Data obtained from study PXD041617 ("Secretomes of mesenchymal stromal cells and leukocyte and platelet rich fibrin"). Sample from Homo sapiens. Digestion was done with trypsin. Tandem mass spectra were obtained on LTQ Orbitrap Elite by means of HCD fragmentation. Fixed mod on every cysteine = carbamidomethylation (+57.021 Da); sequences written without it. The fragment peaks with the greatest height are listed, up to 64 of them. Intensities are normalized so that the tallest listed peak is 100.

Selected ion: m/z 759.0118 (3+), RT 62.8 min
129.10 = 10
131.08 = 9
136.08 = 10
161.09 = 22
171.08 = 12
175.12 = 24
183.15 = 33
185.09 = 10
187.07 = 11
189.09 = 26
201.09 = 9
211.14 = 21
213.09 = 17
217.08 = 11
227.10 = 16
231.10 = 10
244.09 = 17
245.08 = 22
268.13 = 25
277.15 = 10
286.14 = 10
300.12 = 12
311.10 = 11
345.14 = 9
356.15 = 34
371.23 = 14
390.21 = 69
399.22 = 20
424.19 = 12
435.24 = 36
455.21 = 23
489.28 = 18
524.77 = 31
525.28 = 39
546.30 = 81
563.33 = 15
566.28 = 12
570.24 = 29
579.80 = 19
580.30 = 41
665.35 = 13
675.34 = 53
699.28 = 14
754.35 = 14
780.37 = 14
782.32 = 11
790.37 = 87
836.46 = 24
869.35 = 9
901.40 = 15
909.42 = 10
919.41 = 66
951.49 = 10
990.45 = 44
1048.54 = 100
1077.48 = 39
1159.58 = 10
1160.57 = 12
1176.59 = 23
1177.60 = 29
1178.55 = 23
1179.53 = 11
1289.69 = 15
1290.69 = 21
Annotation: y1 +R (175.12) | y3 +SQ (390.21) | y4 +V (489.28) | y5 +G (546.30) | y6 +E (675.34) | y7 +D (790.37) | y8 +E (919.41) | y9 +A (990.45) | y10 +S (1077.48) | b2 +TS (189.09) | b3 +P (286.14) | b4 +L (399.22) | b7 +PEE (754.35) | y8-H2O (901.40) | b2-H2O (171.08) | b3-H2O (268.13) | a2 (161.09) | a4 (371.23) | PL-CO internal (183.15) | SP internal (185.09) | EG internal (187.07) | AE internal (201.09) | PL internal (211.14) | ET-H2O internal (213.09) | DE-CO internal (217.08) | PE internal (227.10) | ET internal (231.10) | DE internal (245.08) | PEE internal (356.15) | PEEV internal (455.21) | PLPEE internal (566.28) | PEEVD internal (570.24) | PLPEEV internal (665.35) | PEEVDE internal (699.28)
Match: TSPLPEEVDETSAEDEGVSQR (prob. 0.99)
Molecular formula: C92H147N25O42; Error: +0.0 ppm; Backbone bonds with an ion: 13 of 20; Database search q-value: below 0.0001; Taxon: Homo sapiens; Precursor neutral mass: 2274.014 Da; Order not shown by the fragments: T1-S2, P5-E7, V8-T11, S19-Q20